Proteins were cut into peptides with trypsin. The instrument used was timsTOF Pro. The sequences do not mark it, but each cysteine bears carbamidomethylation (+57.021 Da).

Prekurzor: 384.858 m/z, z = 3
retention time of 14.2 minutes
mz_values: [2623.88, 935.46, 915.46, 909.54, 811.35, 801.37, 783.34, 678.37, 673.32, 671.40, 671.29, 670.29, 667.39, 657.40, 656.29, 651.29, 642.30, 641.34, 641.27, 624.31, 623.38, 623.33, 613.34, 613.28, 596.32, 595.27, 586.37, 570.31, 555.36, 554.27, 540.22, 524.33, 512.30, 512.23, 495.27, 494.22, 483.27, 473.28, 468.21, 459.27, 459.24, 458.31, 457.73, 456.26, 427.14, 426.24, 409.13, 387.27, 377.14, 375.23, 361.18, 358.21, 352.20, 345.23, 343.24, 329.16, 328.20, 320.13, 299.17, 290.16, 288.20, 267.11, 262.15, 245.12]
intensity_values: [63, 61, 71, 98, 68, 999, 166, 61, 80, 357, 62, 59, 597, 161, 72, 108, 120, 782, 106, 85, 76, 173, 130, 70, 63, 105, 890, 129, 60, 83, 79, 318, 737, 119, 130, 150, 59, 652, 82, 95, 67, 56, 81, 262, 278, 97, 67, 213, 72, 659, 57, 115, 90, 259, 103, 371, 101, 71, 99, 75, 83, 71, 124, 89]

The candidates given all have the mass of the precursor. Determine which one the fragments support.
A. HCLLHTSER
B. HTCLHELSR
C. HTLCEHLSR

C - HTLCEHLSR. Matched fragment ions of the b and y series: 0 for A, 5 for B and 9 for C.

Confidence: 99%
Ions assigned: 245.12 [y2-NH3]; 262.15 [y2]; 352.20 [b3]; 358.21 [y3-NH3]; 375.23 [y3]; 409.13 [internal CEH-H2O]; 427.14 [internal CEH]; 457.73 [y7^2+]; 494.22 [b4-H2O]; 495.27 [y4-NH3]; 512.23 [b4]; 512.30 [y4]; 540.22 [internal LCEH]; 613.28 [a5]; 623.33 [y5-H2O]; 624.31 [y5-NH3]; 641.27 [b5]; 641.34 [y5]; 801.37 [y6]